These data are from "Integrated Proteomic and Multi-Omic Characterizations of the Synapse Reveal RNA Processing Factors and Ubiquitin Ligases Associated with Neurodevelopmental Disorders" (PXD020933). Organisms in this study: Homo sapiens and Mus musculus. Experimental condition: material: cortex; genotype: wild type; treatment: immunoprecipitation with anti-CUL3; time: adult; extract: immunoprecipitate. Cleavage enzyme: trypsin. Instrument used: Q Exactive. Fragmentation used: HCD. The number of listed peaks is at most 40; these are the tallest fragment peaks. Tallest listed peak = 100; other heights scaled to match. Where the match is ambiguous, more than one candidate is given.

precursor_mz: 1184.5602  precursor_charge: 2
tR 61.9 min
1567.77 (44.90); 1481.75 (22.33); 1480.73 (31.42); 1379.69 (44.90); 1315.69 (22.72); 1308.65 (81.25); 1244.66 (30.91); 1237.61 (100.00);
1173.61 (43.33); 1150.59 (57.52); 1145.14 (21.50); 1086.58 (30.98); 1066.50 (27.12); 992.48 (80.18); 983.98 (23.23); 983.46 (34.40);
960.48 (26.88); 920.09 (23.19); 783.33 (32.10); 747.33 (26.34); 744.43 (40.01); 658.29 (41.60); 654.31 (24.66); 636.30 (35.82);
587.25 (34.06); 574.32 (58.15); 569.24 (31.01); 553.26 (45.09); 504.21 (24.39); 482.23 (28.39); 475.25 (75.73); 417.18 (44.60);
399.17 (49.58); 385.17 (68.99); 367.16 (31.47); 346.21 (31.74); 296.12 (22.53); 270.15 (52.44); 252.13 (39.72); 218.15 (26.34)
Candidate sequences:
- (-17.03)-QTTAPATM(+15.99)STAASGTTM(+15.99)GLVEQAK, probability 0.99
Calculated mass: 2367.0934 Da | Precursor error: +5.3 ppm | Matched intensity: 79% | Observed mass: 2367.106 Da | Order not fixed by the main ion series: Q1-A4, G14-M17, G18-L19, A23-K24
What each peak is: 218.15 (y2), 252.13 (int. TAP-H2O), 270.15 (int. TAP), 296.12 (b3-H2O), 346.21 (y3), 367.16 (b4-H2O), 385.17 (b4), 417.18 (int. PATM(+15.99)), 475.25 (y4), 482.23 (b5), 504.21 (int. PATM(+15.99)S), 553.26 (b6), 574.32 (y5), 636.30 (b7-H2O), 654.31 (b7), 744.43 (y7), 783.33 (b8-H2O), 960.48 (y20-CH4SO^2), 983.46 (y20-H2O^2), 992.48 (y20^2), 1086.58 (y11-CH4SO), 1150.59 (y11), 1173.61 (y12-CH4SO), 1237.61 (y12), 1308.65 (y13), 1315.69 (y14-CH4SO), 1379.69 (y14), 1480.73 (y15), 1567.77 (y16)